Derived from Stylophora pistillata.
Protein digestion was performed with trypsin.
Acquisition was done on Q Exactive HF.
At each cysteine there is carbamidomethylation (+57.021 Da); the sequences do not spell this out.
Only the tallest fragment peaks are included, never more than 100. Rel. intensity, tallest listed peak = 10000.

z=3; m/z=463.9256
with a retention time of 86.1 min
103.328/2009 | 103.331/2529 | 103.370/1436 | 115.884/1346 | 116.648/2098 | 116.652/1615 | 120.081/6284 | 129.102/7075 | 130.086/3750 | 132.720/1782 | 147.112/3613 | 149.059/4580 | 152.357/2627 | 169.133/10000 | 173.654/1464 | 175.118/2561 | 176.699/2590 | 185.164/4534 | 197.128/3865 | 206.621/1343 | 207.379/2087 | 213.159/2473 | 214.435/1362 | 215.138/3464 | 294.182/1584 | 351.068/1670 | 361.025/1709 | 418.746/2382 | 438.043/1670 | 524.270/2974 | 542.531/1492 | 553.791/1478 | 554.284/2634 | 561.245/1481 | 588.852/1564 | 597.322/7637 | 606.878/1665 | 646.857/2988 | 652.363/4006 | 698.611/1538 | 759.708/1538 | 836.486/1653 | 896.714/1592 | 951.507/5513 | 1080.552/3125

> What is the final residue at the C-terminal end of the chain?
Lysine, i.e. K.

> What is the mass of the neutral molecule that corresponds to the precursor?
From (m/z − 1.00728) × 3 we get 1388.755 Da.

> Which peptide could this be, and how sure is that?
* PVLEDALKETFK (0.99)

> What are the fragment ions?
  120.081 imm F
  129.102 y1-H2O
  130.086 y1-NH3
  147.112 y1
  169.133 a2
  185.164 internal VL-CO
  197.128 b2
  213.159 internal VL
  294.182 y2
  418.746 y7^2
  524.270 y4
  554.284 b5
  597.322 y10^2
  646.857 y11^2
  652.363 y5
  836.486 y7
  951.507 y8
  1080.552 y9

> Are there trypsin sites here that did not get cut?
The enzyme failed to cut after K8, giving a count of 1.

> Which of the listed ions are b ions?
b2 and b5.

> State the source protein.
Hemicentin-like protein (g11674, M1HHN9), residues 361 to 372 (not unique: other genes encoding it, 1).

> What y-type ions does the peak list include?
y1, y2, y4, y5, y7, y8, y9, y10 and y11.